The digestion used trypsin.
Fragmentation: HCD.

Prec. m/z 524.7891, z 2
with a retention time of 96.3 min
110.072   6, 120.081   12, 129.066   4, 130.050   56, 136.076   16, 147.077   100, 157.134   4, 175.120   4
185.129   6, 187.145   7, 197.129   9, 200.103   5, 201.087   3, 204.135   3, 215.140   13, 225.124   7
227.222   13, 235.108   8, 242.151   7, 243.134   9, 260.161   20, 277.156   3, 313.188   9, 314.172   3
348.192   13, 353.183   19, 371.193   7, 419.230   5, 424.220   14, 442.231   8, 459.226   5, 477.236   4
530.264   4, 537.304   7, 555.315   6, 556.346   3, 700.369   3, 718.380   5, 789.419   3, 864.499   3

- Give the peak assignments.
  y1 = 147.077, y1-17 = 130.050, y2 = 260.161, b3-18 = 353.183, Imm-Y = 136.076, b4-18 = 424.220, a2 = 215.140, int. ALY = 348.192, b2 = 243.134, y3-18 = 313.188, int. YA = 235.108, b4 = 442.231, b3 = 371.193, b2-18 = 225.124, y2-18 = 242.151, b5-18 = 537.304, b5 = 555.315, int. AL = 185.129, b6 = 718.380, int. ALYA = 419.230, int. QA = 200.103, y1-18 = 129.066, y4-17 = 477.236, int. AL-28 = 157.134, y3-17 = 314.172, int. LY = 277.156, b6-18 = 700.369, b7 = 789.419

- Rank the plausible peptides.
  ELQALYALQ (99%)

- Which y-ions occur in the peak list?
  y1 and y2.

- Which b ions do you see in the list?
  b2, b3, b4, b5, b6 and b7.

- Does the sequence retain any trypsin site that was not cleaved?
  No.